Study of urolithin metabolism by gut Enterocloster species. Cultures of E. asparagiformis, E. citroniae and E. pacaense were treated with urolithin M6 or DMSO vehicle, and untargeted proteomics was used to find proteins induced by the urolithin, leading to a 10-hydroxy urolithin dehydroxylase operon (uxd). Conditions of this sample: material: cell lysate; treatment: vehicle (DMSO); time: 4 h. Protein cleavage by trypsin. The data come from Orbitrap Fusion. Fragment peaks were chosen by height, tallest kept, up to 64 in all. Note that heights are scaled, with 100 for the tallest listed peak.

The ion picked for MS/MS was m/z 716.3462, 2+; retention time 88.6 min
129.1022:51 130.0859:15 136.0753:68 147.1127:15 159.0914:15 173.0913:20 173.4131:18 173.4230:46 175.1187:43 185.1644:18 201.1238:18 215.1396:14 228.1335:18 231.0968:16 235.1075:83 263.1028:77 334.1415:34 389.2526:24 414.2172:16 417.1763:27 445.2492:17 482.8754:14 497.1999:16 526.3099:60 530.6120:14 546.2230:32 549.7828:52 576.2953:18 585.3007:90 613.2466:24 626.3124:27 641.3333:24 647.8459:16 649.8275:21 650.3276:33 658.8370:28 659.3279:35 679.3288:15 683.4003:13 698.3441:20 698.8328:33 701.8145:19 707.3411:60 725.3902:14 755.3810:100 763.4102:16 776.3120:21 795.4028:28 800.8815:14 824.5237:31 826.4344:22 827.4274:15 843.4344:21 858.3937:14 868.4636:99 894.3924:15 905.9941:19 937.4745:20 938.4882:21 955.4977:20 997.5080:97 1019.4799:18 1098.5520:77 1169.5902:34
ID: DFATEINDHTIR, 99%
Monoisotopic mass: 1430.6790 Da
Error: -0.8 ppm
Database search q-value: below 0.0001
From protein: Cell wall-binding repeat protein (CLOSTASPAR_06705, C0DBP8)
Protein positions: 337-348
Species: [Clostridium] asparagiforme
Stretches of unproven order: T10-I11
Labelled peaks: 755.3810 -> y6 | 868.4636 -> y7 | 997.5080 -> y8 | 585.3007 -> y10^2+ | 235.1075 -> a2 | 1098.5520 -> y9 | 263.1028 -> b2 | 526.3099 -> y4 | 707.3411 -> precursor-H2O^2+ | 549.7828 -> y9^2+ | 175.1187 -> y1 | 334.1415 -> b3 | 1169.5902 -> y10 | 650.3276 -> y11-NH3^2+ | 546.2230 -> b5-H2O | 658.8370 -> y11^2+ | 417.1763 -> b4-H2O | 389.2526 -> y3 | 641.3333 -> y5 | 649.8275 -> y11-H2O^2+ | 173.0913 -> int(AT) | 576.2953 -> y10-H2O^2+ | 228.1335 -> int(IN) | 231.0968 -> int(TE) | 215.1396 -> int(TI)